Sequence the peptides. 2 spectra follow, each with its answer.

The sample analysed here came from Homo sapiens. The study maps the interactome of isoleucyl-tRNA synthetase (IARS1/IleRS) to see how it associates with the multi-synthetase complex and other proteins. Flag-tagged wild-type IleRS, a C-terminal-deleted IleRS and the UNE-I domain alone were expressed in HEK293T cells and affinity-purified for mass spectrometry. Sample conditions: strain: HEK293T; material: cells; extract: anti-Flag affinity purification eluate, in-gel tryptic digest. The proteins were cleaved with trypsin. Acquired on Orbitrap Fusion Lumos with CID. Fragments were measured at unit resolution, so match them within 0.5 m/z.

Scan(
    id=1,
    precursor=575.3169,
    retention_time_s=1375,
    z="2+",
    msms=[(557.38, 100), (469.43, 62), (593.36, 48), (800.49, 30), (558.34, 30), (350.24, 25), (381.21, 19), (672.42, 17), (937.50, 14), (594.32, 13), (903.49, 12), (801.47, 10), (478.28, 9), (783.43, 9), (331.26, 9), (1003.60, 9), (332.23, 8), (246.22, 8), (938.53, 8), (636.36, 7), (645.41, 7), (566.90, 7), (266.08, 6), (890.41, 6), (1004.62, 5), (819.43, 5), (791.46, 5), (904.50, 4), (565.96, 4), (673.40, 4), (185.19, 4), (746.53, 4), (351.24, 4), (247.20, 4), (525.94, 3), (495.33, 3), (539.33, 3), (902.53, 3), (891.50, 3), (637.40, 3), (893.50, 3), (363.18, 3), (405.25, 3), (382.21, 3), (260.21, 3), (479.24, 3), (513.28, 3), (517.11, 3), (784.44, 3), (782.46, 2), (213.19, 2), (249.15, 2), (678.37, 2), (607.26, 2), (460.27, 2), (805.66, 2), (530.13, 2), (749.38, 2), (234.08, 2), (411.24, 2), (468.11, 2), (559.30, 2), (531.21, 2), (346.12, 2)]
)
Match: VIHQDPEALK [0.99]
Fragment ions: 185.19 a2 | 213.19 b2 | 260.21 y2 | 331.26 y3 | 350.24 b3 | 351.24 b3 13C | 469.43 y8^2 | 478.28 b4 | 479.24 b4 13C | 539.33 y5-H2O | 557.38 y5 | 558.34 y5 13C | 593.36 b5 | 594.32 b5 13C | 672.42 y6 | 782.46 y7-H2O | 783.43 y7-NH3 | 784.44 y7-NH3 13C | 791.46 a7 | 800.49 y7 | 801.47 y7 13C | 819.43 b7 | 890.41 b8 | 891.50 b8 13C | 937.50 y8 | 938.53 y8 13C | 1003.60 b9 | 1004.62 b9 13C

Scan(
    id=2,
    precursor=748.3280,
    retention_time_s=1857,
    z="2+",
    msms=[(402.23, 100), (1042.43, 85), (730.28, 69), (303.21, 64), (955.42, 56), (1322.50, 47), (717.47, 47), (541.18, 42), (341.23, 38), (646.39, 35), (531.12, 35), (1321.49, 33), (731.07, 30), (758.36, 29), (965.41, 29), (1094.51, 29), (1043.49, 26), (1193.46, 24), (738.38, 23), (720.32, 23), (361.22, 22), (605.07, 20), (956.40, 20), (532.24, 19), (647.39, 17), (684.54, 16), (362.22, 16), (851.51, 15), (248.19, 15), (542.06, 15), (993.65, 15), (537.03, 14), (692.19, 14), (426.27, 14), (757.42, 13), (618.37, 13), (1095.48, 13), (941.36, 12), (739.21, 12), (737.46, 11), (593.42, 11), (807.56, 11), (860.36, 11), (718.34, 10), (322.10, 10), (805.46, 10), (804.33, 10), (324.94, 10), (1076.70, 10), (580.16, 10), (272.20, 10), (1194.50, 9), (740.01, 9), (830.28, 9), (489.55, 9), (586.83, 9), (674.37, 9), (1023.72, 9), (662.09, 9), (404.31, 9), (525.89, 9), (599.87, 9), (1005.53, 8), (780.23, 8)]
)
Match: GLPWSC[+47.9847]SADEVQR [0.90]
Fragment ions: 303.21 y2 | 402.23 y3 | 426.27 a4 | 531.12 y4 | 541.18 b5 | 542.06 b5 13C | 646.39 y5 | 647.39 y5 13C | 674.37 b6-H2O | 692.19 b6 | 717.47 y6 | 718.34 y6 13C | 804.33 y7 | 955.42 y8 | 956.40 y8 13C | 965.41 b9 | 1042.43 y9 | 1043.49 y9 13C | 1094.51 b10 | 1095.48 b10 13C | 1193.46 b11 | 1194.50 b11 13C | 1321.49 b12